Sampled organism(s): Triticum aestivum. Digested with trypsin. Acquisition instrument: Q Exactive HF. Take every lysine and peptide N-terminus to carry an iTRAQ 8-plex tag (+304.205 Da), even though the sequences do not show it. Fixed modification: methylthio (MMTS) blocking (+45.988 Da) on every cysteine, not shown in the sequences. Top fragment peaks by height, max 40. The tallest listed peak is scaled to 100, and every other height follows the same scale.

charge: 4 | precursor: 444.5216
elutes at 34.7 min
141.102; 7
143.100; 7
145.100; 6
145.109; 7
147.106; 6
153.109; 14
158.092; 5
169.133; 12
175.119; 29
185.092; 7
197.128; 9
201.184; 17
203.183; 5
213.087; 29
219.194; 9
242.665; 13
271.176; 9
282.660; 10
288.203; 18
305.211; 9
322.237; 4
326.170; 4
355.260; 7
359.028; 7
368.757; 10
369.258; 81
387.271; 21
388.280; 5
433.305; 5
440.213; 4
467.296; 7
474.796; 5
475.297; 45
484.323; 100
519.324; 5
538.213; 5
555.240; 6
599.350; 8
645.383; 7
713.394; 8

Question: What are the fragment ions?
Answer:
175.119: y1
288.203: y2
387.271: y3
484.323: y4
242.665: y4^2+
599.350: y5
713.394: y6
369.258: b1^2+
475.297: b3^2+
158.092: y1-NH3
271.176: y2-NH3
467.296: y4-NH3
169.133: internal PV-CO
185.092: internal PD-CO
197.128: internal PV
213.087: internal PD
326.170: internal PDL
440.213: internal PDLN
555.240: internal PDLND
305.211: tag ion

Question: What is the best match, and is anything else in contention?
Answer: KPDLNDPVLR 99%